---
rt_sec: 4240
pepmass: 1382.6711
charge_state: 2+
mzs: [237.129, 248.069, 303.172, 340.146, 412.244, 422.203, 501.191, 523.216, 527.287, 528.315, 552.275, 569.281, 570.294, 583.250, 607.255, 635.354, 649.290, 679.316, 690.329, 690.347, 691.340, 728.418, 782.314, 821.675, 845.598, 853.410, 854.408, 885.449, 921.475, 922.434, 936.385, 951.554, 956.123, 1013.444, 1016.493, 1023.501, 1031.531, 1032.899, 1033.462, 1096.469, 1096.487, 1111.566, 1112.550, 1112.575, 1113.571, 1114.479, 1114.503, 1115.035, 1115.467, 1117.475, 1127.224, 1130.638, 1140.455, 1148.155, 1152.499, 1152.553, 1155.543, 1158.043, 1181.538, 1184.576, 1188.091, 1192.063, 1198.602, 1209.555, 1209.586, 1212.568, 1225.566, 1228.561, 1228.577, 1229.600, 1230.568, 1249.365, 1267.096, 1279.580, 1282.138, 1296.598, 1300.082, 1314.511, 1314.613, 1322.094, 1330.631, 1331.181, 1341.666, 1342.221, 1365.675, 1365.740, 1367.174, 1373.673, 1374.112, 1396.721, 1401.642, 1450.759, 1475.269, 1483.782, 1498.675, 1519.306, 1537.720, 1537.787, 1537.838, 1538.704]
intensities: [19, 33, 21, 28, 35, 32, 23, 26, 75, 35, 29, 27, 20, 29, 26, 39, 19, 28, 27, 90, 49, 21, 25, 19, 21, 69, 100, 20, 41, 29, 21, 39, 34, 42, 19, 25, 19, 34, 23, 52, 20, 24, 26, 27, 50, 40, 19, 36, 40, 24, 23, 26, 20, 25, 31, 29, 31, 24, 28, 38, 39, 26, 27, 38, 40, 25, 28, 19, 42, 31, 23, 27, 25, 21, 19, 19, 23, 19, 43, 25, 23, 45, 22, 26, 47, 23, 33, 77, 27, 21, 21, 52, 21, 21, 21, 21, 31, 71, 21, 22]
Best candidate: [Carbamidomethyl]-IIQDYYC[Carbamidomethyl]TLSPLQVQLYEDFAK
How sure: low
Other candidates: none found
Precursor neutral mass: 2763.328 Da
Matched peaks:
b5: 690.347
parent-H2O++: 1373.673
b4: 527.287
y13: 1537.787
b6: 853.410
b8-H2O: 1096.469
y12: 1450.759
b10: 1314.613
b7: 1013.444
b8: 1114.479
b9-H2O: 1209.555
y9: 1112.550
y7: 885.449
b10-H2O: 1296.598

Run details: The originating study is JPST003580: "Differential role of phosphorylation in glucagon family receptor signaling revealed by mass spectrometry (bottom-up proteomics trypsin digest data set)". Organism: Homo sapiens. Recorded for this sample: strain: FreeStyle 293-F; material: cells; treatment: glucagon (1-29); dose: 1 µM; time: 10 min. The peptides result from digestion with trypsin.